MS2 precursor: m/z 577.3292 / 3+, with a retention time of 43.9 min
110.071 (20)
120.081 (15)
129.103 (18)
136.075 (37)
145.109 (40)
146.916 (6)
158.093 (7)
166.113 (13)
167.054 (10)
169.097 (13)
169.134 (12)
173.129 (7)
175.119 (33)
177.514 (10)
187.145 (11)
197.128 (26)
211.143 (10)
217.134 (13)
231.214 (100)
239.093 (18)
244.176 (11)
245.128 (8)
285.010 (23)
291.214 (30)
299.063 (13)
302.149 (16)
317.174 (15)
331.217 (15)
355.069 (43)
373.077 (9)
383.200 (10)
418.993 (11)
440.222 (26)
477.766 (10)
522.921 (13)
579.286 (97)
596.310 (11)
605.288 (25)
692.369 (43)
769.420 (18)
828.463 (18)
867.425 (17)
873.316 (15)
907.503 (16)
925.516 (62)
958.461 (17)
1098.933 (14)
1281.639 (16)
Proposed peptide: [+144.1021]-VYGDIIPPTLADRR - 99%
Modified residues: an iTRAQ 4-plex tag on the N-terminus
Monoisotopic mass: 1728.9645 Da
Precursor mass error: +0.8 ppm
Bonds covered: 7 of 13
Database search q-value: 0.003
Fragment annotation:
110.071 (20) <n/a>
120.081 (15) <n/a>
129.103 (18) <n/a>
136.075 (37) <immonium Y>
145.109 (40) <intact tag>
146.916 (6) <n/a>
158.093 (7) <y(1)-17>
166.113 (13) <y(2)^2+>
167.054 (10) <n/a>
169.097 (13) <n/a>
169.134 (12) <n/a>
173.129 (7) <n/a>
175.119 (33) <y(1)>
177.514 (10) <n/a>
187.145 (11) <n/a>
197.128 (26) <n/a>
211.143 (10) <n/a>
217.134 (13) <n/a>
231.214 (100) <n/a>
239.093 (18) <n/a>
244.176 (11) <b(1)>
245.128 (8) <n/a>
285.010 (23) <n/a>
291.214 (30) <n/a>
299.063 (13) <n/a>
302.149 (16) <n/a>
317.174 (15) <n/a>
331.217 (15) <y(2)>
355.069 (43) <n/a>
373.077 (9) <n/a>
383.200 (10) <n/a>
418.993 (11) <n/a>
440.222 (26) <n/a>
477.766 (10) <n/a>
522.921 (13) <n/a>
579.286 (97) <b(4)>
596.310 (11) <n/a>
605.288 (25) <n/a>
692.369 (43) <b(5)>
769.420 (18) <b(13)-18^2+>
828.463 (18) <y(7)>
867.425 (17) <n/a>
873.316 (15) <n/a>
907.503 (16) <y(8)-18>
925.516 (62) <y(8)>
958.461 (17) <n/a>
1098.933 (14) <n/a>
1281.639 (16) <n/a>

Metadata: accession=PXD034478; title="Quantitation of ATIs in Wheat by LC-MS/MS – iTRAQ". The study's record names Triticum aestivum and Triticum turgidum subsp. durum. Sample details: material: wholemeal flour (grain); extract: total extractable protein (50% 1-propanol, Tris-HCl, DTT), tryptic peptides; itraq mix: control cultivar (114, 116) and ATI-silenced line (115, 117). Proteins were subjected to digestion with trypsin. Spectrometer: Q Exactive HF.